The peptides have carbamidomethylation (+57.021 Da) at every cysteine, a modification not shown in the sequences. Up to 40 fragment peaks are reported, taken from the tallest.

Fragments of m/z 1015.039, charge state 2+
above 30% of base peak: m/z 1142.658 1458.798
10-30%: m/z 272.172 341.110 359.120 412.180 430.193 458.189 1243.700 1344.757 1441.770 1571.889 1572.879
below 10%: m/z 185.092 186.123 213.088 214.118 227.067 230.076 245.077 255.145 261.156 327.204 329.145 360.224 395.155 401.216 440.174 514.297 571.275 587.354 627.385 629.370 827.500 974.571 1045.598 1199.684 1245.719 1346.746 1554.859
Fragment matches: {"272.172": "y2", "401.216": "y3", "514.297": "y4", "627.385": "y5", "827.500": "y7", "974.571": "y8", "1045.598": "y9", "1142.658": "y10", "1243.700": "y11", "1344.757": "y12", "1458.798": "y13", "1571.889": "y14", "245.077": "b2", "359.120": "b3", "458.189": "b4", "571.275": "b5", "255.145": "y2-NH3", "1441.770": "y13-NH3", "1554.859": "y14-NH3", "227.067": "b2-H2O", "341.110": "b3-H2O", "440.174": "b4-H2O", "430.193": "a4", "186.123": "internal-NV-CO", "214.118": "internal-NV", "230.076": "internal-DN", "327.204": "internal-NVI", "329.145": "internal-DNV", "629.370": "internal-PAFSLL"}
Likeliest peptide: EDNVINTTPAFSLLLEPR
Posterior probability: 90%
Close rivals: none found
Modifications: none | Calculated monoisotopic mass: 2028.0528 Da | Matched intensity: 87% | Cleavages seen: 14 of 17 | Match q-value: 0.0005 | From protein: Alpha-ketoglutarate-dependent dioxygenase alkB homolog 6 (LOC113505795, A0A7E5WVV5) | Protein positions: 139-156 | Observed mass: 2028.063 Da | Residues the ladder does not order: E1-D2, S12-L13, P17-R18

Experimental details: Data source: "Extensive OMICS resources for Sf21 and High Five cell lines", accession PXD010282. Species listed for the study: Spodoptera frugiperda and Trichoplusia ni. Sample details: strain: High Five; material: cells; extract: tryptic peptides, high pH reversed-phase prefractionated; method: MaxQuant Andromeda peak list, HCD FTMS. Proteins were cut into peptides with trypsin. Processing: isotope clusters collapsed and converted to charge 1; other peaks left as measured.